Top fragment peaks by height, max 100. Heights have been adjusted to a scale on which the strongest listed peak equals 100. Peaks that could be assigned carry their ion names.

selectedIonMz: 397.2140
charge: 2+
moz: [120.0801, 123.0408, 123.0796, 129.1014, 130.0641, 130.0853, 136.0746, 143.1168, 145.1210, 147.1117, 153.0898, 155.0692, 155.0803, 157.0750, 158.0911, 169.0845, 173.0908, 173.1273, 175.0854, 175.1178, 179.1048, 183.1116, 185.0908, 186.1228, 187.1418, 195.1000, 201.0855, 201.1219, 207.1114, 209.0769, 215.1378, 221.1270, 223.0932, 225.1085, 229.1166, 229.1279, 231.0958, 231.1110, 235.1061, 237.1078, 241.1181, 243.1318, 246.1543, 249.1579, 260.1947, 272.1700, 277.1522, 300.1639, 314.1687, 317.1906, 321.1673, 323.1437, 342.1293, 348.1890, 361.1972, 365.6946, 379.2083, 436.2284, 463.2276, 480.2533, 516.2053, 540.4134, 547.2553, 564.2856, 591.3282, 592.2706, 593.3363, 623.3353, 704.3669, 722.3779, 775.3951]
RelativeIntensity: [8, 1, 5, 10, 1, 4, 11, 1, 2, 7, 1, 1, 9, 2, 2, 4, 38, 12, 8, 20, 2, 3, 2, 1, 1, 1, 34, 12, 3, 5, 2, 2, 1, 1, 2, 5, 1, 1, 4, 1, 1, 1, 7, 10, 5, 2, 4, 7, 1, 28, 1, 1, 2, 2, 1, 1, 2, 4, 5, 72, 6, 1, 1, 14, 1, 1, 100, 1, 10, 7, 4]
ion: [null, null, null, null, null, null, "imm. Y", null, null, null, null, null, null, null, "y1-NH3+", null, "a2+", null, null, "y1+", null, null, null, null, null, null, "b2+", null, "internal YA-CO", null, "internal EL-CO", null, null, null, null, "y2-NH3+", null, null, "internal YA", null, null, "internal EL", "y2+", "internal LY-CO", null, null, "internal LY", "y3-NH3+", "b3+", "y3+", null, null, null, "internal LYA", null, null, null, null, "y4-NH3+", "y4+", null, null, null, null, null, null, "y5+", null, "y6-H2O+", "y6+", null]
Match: AELYAAR, confident
Theoretical neutral mass: 792.4130 Da; Matched intensity: 69%; Bond coverage: 6 of 6; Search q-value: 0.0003; Precursor neutral mass: 792.413 Da; Residues whose order the peaks leave open: none

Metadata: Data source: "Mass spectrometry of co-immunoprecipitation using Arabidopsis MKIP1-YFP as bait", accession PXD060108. Source organism: Arabidopsis thaliana. Conditions of this sample: strain: Col-0; extract: anti-YFP co-immunoprecipitate. The protease used was trypsin. Spectra were acquired on Q Exactive. Fragment peaks have been charge-reduced to 1+ wherever their charge could be determined.